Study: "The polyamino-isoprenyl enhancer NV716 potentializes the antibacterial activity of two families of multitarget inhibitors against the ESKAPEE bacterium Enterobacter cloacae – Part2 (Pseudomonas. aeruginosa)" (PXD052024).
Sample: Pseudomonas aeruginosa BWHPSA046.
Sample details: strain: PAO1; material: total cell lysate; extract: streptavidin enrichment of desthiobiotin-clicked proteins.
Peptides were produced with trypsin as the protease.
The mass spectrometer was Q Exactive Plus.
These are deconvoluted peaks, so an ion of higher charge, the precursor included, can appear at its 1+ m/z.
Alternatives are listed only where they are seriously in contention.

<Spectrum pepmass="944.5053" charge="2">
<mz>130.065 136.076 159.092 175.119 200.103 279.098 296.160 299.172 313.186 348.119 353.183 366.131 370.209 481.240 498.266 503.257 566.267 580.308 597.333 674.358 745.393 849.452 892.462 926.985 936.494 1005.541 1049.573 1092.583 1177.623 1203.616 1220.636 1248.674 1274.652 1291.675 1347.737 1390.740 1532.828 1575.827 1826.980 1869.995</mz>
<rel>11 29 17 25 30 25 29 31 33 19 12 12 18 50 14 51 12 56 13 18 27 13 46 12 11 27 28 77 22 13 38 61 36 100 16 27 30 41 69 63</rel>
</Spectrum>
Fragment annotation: 175.119 = y1 +R | 503.257 = y5 | 674.358 = y6 +K[Carbamyl] | 745.393 = y7 +A | 892.462 = y8 +F | 1005.541 = y9 +L | 1092.583 = y10 +S | 1220.636 = y11 +Q | 1291.675 = y12 +A | 1390.740 = y13 +V | 1575.827 = y15 +GQ | 200.103 = b2 +QA | 313.186 = b3 +I | 370.209 = b4 +G | 498.266 = b5 +Q | 597.333 = b6 +V | 1203.616 = y11-NH3 | 1274.652 = y12-NH3 | 296.160 = b3-NH3 | 353.183 = b4-NH3 | 481.240 = b5-NH3 | 580.308 = b6-NH3 | 299.172 = int. IGQ
Possible peptides:
  QAIGQVAQSLFAK[Carbamyl]GAAER - 90%
PTMs: carbamylation on K13
Matched intensity: 64%
Bonds covered: 13 of 17
Source protein: Arginine deiminase (arcA, P13981)
Species: Pseudomonas aeruginosa
Order not fixed by the main ion series: Q1-A2, G14-E17